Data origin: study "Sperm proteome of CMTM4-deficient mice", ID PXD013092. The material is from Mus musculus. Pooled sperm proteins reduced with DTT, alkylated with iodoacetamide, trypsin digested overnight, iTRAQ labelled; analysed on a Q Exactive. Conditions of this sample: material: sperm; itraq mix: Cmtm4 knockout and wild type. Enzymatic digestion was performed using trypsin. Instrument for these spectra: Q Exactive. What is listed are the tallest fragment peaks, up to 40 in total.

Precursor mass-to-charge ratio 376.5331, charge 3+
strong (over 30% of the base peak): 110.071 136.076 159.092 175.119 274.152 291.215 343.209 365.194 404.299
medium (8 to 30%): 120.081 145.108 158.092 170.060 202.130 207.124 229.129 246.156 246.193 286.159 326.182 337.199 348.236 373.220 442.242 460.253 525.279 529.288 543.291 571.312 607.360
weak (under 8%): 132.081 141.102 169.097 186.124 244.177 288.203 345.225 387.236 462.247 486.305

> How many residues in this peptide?
Number of residues: 8.

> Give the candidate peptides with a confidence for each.
(+144.10)-GYPHWPAR
Match probability: 99%

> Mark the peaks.
110.071: imm. H; 136.076: imm. Y; 141.102: int PA-CO; 145.108: whole tag; 158.092: y1-NH3; 159.092: imm. W; 169.097: int PA; 175.119: y1; 202.130: b1; 229.129: y2-NH3; 246.156: y2; 326.182: y3-NH3; 337.199: a2; 343.209: y3; 365.194: b2; 462.247: b3; 529.288: y4

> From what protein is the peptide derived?
PC4 and SFRS1-interacting protein (Psip1, Q99JF8), residues 17 to 24 (other genes whose proteins hold it: 3).

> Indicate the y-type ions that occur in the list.
y1, y2, y3 and y4.

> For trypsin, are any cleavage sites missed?
No, none.

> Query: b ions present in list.
b1, b2 and b3.